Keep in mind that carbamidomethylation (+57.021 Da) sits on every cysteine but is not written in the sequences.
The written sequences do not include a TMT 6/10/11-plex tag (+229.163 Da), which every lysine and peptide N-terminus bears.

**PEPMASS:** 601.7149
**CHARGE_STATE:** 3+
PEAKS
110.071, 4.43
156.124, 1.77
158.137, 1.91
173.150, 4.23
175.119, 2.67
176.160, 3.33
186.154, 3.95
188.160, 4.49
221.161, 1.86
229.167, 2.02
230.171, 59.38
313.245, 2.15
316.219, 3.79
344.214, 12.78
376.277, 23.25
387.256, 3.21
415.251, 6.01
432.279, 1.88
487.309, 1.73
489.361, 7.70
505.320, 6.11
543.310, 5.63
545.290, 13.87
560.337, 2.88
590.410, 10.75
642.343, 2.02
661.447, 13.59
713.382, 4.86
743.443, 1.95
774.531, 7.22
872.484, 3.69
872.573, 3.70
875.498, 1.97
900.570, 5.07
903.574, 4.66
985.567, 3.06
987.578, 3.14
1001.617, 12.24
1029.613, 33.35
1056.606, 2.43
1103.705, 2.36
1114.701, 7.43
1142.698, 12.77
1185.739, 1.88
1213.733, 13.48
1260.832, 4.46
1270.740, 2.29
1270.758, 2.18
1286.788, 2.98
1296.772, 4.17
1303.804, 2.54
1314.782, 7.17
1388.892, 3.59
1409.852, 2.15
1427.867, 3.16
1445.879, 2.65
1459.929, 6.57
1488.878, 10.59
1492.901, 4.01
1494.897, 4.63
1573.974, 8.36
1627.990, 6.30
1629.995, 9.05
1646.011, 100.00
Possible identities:
#1 NAQKEIATLK	0.99
Molecular formula: C72[13C]12H146N17[15N]3O22
Monoisotopic mass: 1802.1234 Da
Intensity explained: 54%
Measured neutral mass: 1802.123 Da
Fragment ions:
- 376.277: y1 +K
- 489.361: y2 +L
- 590.410: y3 +T
- 661.447: y4 +A
- 774.531: y5 +I
- 903.574: y6 +E
- 1260.832: y7 +K
- 1388.892: y8 +Q
- 1459.929: y9 +A
- 344.214: b1 +N
- 415.251: b2 +A
- 543.310: b3 +Q
- 900.570: b4 +K
- 1029.613: b5 +E
- 1142.698: b6 +I
- 1213.733: b7 +A
- 1314.782: b8 +T
- 1427.867: b9 +L
- 1296.772: b8-H2O
- 1409.852: b9-H2O
- 316.219: a1
- 387.256: a2
- 872.573: a4
- 1001.617: a5
- 1114.701: a6
- 1185.739: a7
- 1286.788: a8
- 230.171: intact tag

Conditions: Sample organism: Homo sapiens. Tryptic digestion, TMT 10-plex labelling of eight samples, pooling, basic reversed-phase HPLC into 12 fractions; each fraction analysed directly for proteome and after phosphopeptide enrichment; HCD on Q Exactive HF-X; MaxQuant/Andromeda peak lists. Conditions of this sample: strain: iPSC line with NKX2-1 GFP and SFTPC tdTomato reporters; material: iPSC-derived alveolar epithelial type 2 cells; genotype: doxycycline-inducible KRAS G12D in AAVS1; extract: whole proteome; tmt mix: doxycycline vs vehicle. enzyme=trypsin. The mass spectrometer was Q Exactive HF-X. Multiply charged fragments may be listed at their singly charged m/z, since the data were charge-deconvoluted.